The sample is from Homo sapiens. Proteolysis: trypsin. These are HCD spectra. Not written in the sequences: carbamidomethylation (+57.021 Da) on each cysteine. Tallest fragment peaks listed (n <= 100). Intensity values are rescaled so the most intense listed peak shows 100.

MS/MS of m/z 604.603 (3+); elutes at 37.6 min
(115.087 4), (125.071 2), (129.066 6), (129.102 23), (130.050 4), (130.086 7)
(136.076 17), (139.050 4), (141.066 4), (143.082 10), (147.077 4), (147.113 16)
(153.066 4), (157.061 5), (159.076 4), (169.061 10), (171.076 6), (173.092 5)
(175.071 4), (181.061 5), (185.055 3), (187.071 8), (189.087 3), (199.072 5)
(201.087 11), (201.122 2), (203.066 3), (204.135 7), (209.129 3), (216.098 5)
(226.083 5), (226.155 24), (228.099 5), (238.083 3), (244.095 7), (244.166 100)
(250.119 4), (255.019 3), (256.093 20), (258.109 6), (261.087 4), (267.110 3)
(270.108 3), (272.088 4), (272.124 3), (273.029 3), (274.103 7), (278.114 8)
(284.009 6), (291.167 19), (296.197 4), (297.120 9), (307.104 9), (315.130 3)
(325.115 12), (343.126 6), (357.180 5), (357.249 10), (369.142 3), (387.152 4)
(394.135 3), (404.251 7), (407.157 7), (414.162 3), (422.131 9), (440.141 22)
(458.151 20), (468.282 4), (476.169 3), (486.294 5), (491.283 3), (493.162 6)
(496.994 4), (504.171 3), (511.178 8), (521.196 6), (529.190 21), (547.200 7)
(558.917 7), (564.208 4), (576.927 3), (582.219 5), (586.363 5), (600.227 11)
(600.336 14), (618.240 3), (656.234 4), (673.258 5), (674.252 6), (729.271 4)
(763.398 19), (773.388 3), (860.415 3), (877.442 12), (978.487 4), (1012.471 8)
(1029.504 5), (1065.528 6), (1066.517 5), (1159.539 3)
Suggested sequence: EGSSDAAESTNYNEIPK
Estimated confidence: 99%
Elemental formula: C74H114N20O33
Calculated mass: 1810.7857 Da
Share of listed intensity explained: 65%
Bonds covered: 13 of 16
Source protein: Matrix extracellular phosphoglycoprotein (MEPE, Q9NQ76)
Protein positions: 385-401
Order taken from the database: E1-G2, S4-A6
Peak annotations:
y2: 244.166
y2-18: 226.155
y1-18: 129.102
b6-18: 529.190
b5-18: 458.151
b3-18: 256.093
y6: 763.398
immonium Y: 136.076
y1: 147.113
y5: 600.336
y7: 877.442
int. AE: 201.087
b7-18: 600.227
int. AA: 143.082
b2-18: 169.061
y3: 357.249
b2: 187.071
int. NY: 278.114
int. YNE: 407.157
y1-17: 130.086
int. NE: 244.095
b6: 547.200
b3: 274.103
int. DAA: 258.109
b4-18: 343.126
y9: 1065.528
int. NYNE: 521.196
int. ST-18: 171.076
int. SS-18: 157.061
int. NEI: 357.180
int. TN: 216.098
int. NE-18: 226.083
y4: 486.294
int. AE-28: 173.092
y8: 978.487
b8-18: 729.271
int. NY-28: 250.119
y4-18: 468.282
int. SS-28: 147.077
a2: 159.076
int. AA-28: 115.087
int. SS: 175.071
int. DAAE: 387.152
b7: 618.240
int. SD-18: 185.055
y7-17: 860.415
int. ST: 189.087
int. AAE: 272.124
int. SD: 203.066